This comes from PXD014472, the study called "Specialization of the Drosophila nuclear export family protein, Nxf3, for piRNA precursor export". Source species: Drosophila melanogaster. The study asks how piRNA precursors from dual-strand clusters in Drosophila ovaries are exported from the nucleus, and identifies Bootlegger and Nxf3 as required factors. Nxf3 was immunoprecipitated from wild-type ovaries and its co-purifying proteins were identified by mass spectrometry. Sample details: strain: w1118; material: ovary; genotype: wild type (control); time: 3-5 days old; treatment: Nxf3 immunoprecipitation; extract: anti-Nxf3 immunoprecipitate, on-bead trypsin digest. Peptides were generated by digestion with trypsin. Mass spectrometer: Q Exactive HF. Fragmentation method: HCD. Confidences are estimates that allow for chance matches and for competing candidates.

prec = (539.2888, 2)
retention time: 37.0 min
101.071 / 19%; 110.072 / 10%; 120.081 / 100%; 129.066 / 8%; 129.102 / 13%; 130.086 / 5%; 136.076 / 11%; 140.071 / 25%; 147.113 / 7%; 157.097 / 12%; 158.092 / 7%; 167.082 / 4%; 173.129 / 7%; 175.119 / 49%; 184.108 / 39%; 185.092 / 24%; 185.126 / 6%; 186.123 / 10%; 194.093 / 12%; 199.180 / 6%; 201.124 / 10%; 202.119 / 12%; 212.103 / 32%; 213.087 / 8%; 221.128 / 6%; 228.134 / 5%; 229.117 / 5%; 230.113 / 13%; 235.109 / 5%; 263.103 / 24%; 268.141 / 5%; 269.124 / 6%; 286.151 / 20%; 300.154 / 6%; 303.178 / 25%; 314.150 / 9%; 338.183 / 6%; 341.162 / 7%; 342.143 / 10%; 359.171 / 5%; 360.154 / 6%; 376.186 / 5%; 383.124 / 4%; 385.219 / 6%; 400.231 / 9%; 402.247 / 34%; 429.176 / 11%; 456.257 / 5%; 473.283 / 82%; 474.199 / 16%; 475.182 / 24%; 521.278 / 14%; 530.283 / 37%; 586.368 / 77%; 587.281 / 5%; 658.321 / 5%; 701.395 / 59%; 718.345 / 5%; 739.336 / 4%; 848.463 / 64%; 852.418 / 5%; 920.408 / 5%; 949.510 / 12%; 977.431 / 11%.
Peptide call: QTFDLAVQR - very strong, 99%
Elemental formula: C47H76N14O15
Share of listed intensity explained: 71%
Cleavages seen: 8 of 8
Species: Drosophila melanogaster
Neutral mass: 1076.563 Da
Order not fixed by the main ion series: none
Peak labels:
a(1) 101.071
imm(F) 120.081
y(1)-17 158.092
y(1) 175.119
internal-DL-28 201.124
a(2) 202.119
b(2)-18 212.103
b(2)-17 213.087
internal-VQ 228.134
internal-DL 229.117
b(2) 230.113
internal-FD-28 235.109
internal-FD 263.103
y(2)-17 286.151
internal-DLA 300.154
y(2) 303.178
b(3)-18 359.171
b(3)-17 360.154
internal-FDL 376.186
y(3)-17 385.219
y(3) 402.247
y(4)-17 456.257
y(4) 473.283
b(4)-18 474.199
b(4)-17 475.182
precursor-18^2 530.283
y(5) 586.368
b(5)-18 587.281
b(6)-18 658.321
y(6) 701.395
y(7) 848.463
y(8) 949.510